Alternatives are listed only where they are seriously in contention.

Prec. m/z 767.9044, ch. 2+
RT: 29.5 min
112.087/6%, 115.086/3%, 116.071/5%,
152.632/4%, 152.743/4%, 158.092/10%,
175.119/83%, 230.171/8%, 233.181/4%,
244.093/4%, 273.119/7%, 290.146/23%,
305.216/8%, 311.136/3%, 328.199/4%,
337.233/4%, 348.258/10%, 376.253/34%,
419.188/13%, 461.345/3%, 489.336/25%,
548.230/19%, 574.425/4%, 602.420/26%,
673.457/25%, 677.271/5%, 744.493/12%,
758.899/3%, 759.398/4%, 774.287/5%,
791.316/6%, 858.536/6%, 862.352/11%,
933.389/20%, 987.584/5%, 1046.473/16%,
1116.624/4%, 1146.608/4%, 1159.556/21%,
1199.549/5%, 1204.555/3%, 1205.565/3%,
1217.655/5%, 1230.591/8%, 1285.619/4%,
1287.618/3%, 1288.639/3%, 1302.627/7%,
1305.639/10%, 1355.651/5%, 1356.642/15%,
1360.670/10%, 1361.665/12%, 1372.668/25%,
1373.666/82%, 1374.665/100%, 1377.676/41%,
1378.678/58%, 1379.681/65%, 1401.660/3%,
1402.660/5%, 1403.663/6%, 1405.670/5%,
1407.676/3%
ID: [+304.2071]-ALLAANEEEDR (firm, 99%)
Modified residues: a TMTpro tag on the N-terminus
Monoisotopic mass: 1533.7959 Da
Precursor error: -1.1 ppm
Backbone bonds with an ion: 10 of 10
Protein: Nucleolar MIF4G domain-containing protein 1 (NOM1, Q5C9Z4)
Species: Homo sapiens
Order taken from the database: none
Marked peaks:
175.119	y1
376.253	b1
602.420	b3
489.336	b2
673.457	b4
290.146	y2
1159.556	y10
933.389	y8
548.230	y4
1046.473	y9
419.188	y3
744.493	b5
862.352	y7
348.258	a1
158.092	y1-NH3
305.216	tag ion
273.119	y2-NH3
791.316	y6
112.087	immonium R-NH3
858.536	b6
677.271	y5
987.584	b7
774.287	y6-NH3
759.398	prec-NH3^2
244.093	NE internal
1116.624	b8
574.425	a3
758.899	prec-H2O^2
461.345	a2

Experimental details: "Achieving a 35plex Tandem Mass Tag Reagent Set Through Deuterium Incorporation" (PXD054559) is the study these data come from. Species sampled: Homo sapiens. Sample conditions: material: cells. The digestion used trypsin. The technique used to fragment the peptides was HCD.